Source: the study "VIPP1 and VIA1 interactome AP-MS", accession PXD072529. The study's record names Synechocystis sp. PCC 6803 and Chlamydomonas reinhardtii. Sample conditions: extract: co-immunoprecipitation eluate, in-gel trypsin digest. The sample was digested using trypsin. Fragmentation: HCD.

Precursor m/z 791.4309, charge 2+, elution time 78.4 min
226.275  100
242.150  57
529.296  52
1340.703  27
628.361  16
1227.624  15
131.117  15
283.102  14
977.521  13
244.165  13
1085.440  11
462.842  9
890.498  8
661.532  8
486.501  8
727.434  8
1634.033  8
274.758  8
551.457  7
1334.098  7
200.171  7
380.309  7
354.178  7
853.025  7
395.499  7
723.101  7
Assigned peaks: y2 +PK = 244.165; y5 +PTS = 529.296; y6 +V = 628.361; y7 +V = 727.434; y8 +Y = 890.498; y9 +S = 977.521; y11 +SY = 1227.624; y12 +I = 1340.703; b2 +IQ = 242.150
Proposed sequence: IQISYSYVVPTSPK (confident, 99%)
Formula: C74H116N16O22; Explained intensity: 47%; Cleavages seen: 8 of 13; Organism: Chlamydomonas reinhardtii; Observed mass: 1580.847 Da; Residues whose order the peaks leave open: I1-Q2, S4-Y5, P10-S12, P13-K14